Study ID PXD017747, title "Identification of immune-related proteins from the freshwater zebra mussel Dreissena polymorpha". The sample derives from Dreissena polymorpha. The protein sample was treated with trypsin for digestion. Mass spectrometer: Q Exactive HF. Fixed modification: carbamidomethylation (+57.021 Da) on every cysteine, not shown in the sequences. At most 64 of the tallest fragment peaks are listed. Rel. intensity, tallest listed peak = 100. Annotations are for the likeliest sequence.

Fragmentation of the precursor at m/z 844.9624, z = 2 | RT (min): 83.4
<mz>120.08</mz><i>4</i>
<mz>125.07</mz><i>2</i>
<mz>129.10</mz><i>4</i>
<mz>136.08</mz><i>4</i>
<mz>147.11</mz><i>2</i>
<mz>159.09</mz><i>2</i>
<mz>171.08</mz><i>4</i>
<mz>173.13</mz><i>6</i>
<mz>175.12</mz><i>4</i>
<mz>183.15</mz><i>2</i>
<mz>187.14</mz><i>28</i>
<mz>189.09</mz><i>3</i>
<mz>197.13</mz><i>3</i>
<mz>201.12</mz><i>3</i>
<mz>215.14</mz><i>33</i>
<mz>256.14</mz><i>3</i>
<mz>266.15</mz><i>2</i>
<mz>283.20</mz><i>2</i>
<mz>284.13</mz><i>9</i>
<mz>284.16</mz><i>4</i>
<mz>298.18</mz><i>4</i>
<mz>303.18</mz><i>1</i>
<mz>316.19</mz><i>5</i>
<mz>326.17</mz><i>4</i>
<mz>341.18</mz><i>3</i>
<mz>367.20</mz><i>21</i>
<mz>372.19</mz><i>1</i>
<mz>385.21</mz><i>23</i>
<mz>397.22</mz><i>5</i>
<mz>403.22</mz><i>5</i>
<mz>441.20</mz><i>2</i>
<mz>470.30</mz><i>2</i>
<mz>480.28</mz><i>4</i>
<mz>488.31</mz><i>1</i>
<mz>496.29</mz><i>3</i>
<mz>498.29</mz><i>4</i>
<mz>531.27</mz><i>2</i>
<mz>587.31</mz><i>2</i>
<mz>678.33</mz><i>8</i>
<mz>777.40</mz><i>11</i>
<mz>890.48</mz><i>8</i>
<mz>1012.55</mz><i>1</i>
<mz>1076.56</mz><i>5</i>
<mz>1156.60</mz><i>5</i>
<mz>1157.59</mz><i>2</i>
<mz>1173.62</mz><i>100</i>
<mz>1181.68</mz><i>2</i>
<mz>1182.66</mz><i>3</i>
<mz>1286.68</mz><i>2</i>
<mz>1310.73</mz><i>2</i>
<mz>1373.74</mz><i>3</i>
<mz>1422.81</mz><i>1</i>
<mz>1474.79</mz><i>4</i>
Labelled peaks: 175.12: y1 +R, 303.18: y2 +Q, 531.27: y4 +NN, 678.33: y5 +F, 777.40: y6 +V, 890.48: y7 +I, 1076.56: y8 +W, 1173.62: y9 +P, 587.31: y9++, 1373.74: y11 +SI, 1474.79: y12 +T, 215.14: b2 +TI, 316.19: b3 +T, 403.22: b4 +S, 1156.60: y9-NH3, 197.13: b2-H2O, 298.18: b3-H2O, 385.21: b4-H2O, 498.29: b5-H2O, 187.14: a2, 171.08: internal TS-H2O, 173.13: internal SI-CO, 189.09: internal TS, 201.12: internal SI, 397.22: internal IPW, 496.29: internal PWIV, 120.08: immonium F, 159.09: immonium W
Proposed sequence: TITSIPWIVFNNQR
Match probability: 0.99
Molecular formula: C78H121N21O21 | Precursor error: +3.3 ppm | Matched intensity: 77% | Source protein: Uncharacterized protein (DPMN_037633, A0A9D4MFQ2) | Taxon: Dreissena polymorpha | Order not shown by the fragments: T1-I2